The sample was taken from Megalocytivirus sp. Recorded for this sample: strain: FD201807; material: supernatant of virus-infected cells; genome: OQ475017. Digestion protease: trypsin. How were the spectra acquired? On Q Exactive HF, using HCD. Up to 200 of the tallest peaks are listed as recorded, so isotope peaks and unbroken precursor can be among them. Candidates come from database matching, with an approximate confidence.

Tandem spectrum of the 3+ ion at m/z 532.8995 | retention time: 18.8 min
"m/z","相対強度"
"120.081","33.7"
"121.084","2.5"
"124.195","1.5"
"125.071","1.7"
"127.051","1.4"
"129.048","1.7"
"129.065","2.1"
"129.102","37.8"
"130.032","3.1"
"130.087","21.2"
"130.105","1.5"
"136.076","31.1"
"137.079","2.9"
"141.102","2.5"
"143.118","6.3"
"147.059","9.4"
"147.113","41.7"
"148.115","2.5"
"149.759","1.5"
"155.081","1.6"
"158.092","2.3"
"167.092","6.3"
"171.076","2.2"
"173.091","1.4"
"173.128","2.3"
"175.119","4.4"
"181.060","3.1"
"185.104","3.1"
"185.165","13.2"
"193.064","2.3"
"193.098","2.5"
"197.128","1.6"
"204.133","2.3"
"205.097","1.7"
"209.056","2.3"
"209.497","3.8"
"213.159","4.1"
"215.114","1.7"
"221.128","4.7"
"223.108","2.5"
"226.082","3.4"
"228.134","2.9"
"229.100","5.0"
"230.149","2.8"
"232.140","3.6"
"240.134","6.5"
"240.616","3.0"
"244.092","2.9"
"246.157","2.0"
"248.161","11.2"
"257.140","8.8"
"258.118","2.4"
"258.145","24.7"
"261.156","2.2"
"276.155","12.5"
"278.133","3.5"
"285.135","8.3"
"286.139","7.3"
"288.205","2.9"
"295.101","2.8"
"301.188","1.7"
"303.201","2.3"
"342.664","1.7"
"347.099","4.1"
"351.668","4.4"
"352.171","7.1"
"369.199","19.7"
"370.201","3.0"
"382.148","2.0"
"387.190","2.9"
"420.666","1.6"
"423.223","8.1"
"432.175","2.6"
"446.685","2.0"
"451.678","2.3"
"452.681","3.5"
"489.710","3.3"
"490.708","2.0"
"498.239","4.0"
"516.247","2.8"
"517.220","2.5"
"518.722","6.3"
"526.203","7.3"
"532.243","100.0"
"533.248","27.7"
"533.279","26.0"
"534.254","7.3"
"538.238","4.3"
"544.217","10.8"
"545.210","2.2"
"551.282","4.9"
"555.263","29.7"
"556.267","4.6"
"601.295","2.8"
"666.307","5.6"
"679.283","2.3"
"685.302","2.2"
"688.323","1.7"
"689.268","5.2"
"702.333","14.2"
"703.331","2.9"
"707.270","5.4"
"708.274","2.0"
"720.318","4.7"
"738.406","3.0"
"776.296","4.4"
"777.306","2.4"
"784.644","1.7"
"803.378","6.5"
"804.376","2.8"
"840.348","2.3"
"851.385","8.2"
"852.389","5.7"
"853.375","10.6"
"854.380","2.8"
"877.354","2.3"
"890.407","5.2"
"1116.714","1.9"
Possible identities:
- HFDGSYSTFGEH(cam)R - 70%
Fragment annotation: immonium F at 120.081, immonium Y at 136.076, y4 at 555.263, y2 at 369.199, y5 at 702.333, b5 at 544.217, a2 at 257.140, b2 at 285.135, b5-H2O at 526.203, y2-NH3 at 352.171, y6 at 803.378, y8-NH3 2+ at 518.722, b6 at 707.270, b6-H2O at 689.268, y7 at 890.407, y4 isotope at 556.267, y5 2+ at 351.668, b7-H2O at 776.296, y1 at 175.119, y4-NH3 at 538.238, y3 at 498.239, y4 2+ at 278.133, y2 2+ at 185.104, y3-H2O 2+ at 240.616, y2 isotope at 370.201, y5 isotope at 703.331, immonium Y isotope at 137.079, y6 isotope at 804.376, immonium F isotope at 121.084, b7-H2O isotope at 777.306, y1-NH3 at 158.092, b8-H2O at 877.354, a6 at 679.283, y5-NH3 at 685.302, b3-H2O at 382.148, b6 isotope at 708.274, y5-H2O 2+ at 342.664